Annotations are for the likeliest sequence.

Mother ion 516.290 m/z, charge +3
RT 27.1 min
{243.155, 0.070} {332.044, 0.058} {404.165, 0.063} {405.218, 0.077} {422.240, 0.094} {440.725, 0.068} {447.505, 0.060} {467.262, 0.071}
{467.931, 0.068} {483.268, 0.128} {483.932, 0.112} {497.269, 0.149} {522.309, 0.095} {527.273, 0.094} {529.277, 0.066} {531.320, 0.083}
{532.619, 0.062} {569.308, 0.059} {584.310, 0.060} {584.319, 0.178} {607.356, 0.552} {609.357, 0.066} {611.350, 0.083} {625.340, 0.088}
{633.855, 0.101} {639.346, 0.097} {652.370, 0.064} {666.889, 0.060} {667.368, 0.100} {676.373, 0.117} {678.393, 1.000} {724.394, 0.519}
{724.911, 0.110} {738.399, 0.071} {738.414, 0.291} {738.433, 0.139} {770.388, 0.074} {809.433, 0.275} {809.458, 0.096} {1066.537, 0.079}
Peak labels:
mz,ion
405.218,y7++
497.269,internal PGKVD
607.356,y5+
625.340,b13-NH3++
633.855,b13++
678.393,y6+
724.394,y14++
738.414,b8+
809.433,y7+
1066.537,y10+
Match: VPGKVDAAMAGRIYV
Confidence in the match: 0.99
Theoretical neutral mass: 1545.8337 Da
Bond coverage: 6 of 14
Protein: Vitronectin (Vtn, P29788)
Organism: Mus musculus
Precursor neutral mass: 1545.848 Da
Stretches of unproven order: P2-V5, D6-A8, G11-I13, Y14-V15

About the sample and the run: Sample organism: Mus musculus. The study builds a DIA-MS peptidomics workflow for mouse plasma, using organ-derived peptides to make empirical spectral libraries. Peptide extracts from plasma and eleven organs were acquired by DDA and DIA, used to build libraries, and then applied to plasma DIA data. Digestion: none; peptides measured without protease treatment. MS/MS acquired on timsTOF HT.